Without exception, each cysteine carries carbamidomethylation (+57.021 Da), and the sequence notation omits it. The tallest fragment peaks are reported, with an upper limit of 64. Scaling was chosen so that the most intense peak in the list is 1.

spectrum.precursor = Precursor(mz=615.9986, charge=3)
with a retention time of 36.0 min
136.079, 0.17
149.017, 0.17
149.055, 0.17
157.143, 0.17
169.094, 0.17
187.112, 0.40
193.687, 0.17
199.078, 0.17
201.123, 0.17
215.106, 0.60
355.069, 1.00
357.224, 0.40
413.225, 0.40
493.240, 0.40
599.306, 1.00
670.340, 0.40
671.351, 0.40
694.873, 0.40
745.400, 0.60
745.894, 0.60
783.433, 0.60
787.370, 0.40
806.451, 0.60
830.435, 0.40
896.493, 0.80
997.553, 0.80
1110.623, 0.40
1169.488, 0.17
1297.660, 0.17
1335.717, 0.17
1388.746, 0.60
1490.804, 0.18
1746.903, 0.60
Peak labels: 201.12 VT internal, 413.23 y3+, 599.31 y4+, 670.34 y5+, 694.87 y11++, 745.40 y12++, 783.43 y6+, 830.44 y14++, 896.49 y7+, 997.55 y8+, 1110.62 y9+, 1388.75 y11+, 1746.90 y15+
Best candidate: VSAVTDYLTLLAWTHR
P(correct): 99%
Also possible: none
Modifications: none | Chemical formula: C85H132N22O24 | Theoretical neutral mass: 1844.9785 Da | Explained intensity: 52% | Bond coverage: 11 of 15 | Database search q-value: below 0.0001 | Order taken from the database: A3-V4, D6-Y7, T14-R16

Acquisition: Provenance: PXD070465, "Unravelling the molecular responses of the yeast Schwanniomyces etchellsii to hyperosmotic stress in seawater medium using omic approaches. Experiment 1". Sample details: organism: Schwanniomyces etchellsii; strain: CECT 11406; material: yeast cells. Proteolysis was carried out with trypsin. The experiment used TripleTOF 6600+ as its mass spectrometer.